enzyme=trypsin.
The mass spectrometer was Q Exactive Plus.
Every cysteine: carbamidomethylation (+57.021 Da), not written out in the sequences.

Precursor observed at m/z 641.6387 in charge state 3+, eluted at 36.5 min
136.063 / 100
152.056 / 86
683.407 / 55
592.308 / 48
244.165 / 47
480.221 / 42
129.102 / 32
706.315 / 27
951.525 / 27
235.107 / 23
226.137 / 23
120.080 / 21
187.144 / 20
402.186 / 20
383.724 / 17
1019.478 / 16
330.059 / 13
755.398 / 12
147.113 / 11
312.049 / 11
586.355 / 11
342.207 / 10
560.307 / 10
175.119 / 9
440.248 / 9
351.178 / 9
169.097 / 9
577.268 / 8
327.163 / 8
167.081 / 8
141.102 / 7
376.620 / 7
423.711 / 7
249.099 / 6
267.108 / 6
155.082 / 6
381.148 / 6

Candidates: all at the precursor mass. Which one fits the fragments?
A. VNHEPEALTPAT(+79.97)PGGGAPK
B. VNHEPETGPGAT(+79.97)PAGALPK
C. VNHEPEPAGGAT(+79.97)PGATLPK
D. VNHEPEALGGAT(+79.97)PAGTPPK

Which one? C, VNHEPEPAGGAT(+79.97)PGATLPK.

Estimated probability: 99%
Peaks accounted for:
147.113 → y1
244.165 → y2
586.355 → y6
683.407 → y7
342.207 → y7²⁺
351.178 → b3
480.221 → b4
577.268 → b5
706.315 → b6
402.186 → b7²⁺
129.102 → y1-H2O
383.724 → y8-H3PO4²⁺
423.711 → y8-H2O²⁺
951.525 → y11-H3PO4
560.307 → y13-H3PO4²⁺
381.148 → int NHE
440.248 → int PGATL